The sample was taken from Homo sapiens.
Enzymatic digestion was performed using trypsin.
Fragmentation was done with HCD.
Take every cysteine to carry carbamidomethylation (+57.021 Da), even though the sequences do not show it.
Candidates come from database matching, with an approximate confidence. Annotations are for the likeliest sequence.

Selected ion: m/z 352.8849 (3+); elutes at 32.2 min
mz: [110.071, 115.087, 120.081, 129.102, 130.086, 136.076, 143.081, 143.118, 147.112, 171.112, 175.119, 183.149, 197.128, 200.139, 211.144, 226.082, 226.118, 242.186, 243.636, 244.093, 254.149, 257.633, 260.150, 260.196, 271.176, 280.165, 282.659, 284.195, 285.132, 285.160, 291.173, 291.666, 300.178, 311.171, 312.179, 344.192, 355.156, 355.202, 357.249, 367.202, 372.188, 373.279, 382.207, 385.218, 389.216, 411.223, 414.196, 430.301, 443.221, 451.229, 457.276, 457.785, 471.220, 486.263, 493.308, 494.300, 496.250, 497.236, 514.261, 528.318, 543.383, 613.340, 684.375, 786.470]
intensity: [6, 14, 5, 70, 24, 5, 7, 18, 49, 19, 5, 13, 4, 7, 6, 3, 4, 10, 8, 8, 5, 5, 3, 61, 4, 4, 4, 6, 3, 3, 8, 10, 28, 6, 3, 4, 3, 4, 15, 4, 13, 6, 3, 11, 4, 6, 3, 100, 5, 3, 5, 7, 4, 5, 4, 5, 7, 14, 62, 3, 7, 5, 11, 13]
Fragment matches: a2 at 115.09 | y1-H2O at 129.10 | y1-NH3 at 130.09 | b2 at 143.08 | internal-IG-CO at 143.12 | y1 at 147.11 | internal-IG at 171.11 | internal-AK at 200.14 | internal-NE-H2O at 226.08 | y2-H2O at 242.19 | internal-NE at 244.09 | b3-NH3 at 254.15 | b5++ at 257.63 | y2 at 260.20 | b3 at 271.18 | internal-IGI at 284.20 | internal-KNE at 372.19 | y3 at 373.28 | b4 at 385.22 | internal-NEIG at 414.20 | y4 at 430.30 | internal-AKNE at 443.22 | y8++ at 457.79 | a5 at 486.26 | y9++ at 493.31 | b5-H2O at 496.25 | b5-NH3 at 497.24 | b5 at 514.26 | y5 at 543.38 | y7 at 786.47
Likeliest peptide: AAKNEIGILK, probability 0.99
Formula: C47H85N13O14
Precursor error: -1.0 ppm
Share of listed intensity explained: 73%
Order taken from the database: none